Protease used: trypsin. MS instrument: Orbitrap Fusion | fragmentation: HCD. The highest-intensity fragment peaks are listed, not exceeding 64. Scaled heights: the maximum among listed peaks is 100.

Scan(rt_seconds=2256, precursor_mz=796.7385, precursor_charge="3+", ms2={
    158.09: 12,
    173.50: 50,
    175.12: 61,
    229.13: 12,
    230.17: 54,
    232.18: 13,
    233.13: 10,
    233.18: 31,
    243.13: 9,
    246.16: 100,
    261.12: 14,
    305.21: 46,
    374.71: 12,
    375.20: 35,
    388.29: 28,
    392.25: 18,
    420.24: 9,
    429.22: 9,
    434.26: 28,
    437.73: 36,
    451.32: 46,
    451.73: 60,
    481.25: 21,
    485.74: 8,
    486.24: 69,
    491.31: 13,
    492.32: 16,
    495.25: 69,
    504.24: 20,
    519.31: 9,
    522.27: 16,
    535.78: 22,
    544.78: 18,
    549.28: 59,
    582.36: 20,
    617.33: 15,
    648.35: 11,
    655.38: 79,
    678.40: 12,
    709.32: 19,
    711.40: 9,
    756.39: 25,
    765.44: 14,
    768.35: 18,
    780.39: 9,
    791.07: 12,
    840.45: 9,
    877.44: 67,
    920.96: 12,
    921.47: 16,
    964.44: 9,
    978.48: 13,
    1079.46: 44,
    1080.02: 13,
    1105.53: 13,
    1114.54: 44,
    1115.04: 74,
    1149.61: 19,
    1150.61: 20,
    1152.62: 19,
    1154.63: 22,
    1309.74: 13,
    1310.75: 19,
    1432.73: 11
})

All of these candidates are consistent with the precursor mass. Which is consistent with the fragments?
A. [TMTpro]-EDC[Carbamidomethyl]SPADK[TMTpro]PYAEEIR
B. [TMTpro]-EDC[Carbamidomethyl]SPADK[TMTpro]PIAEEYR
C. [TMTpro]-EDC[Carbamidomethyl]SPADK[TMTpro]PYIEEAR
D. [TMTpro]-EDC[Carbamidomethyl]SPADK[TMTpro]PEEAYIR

C ([TMTpro]-EDC[Carbamidomethyl]SPADK[TMTpro]PYIEEAR). Matched b and y fragment ions: 13 for A, 12 for B, 16 for C and 12 for D.

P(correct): 0.99
Ion assignments: 158.09 [y1-NH3] | 175.12 [y1] | 229.13 [y2-NH3] | 246.16 [y2] | 305.21 [intact tag] | 375.20 [y3] | 434.26 [b1] | 504.24 [y4] | 549.28 [b2] | 617.33 [y5] | 655.38 [y8^2+] | 709.32 [b3] | 756.39 [b8^2+] | 780.39 [y6] | 791.07 [p-NH3^3+] | 840.45 [y12^2+] | 877.44 [y7] | 964.44 [b6] | 1079.46 [b7] | 1309.74 [y8] | 1310.75 [y8 isotope]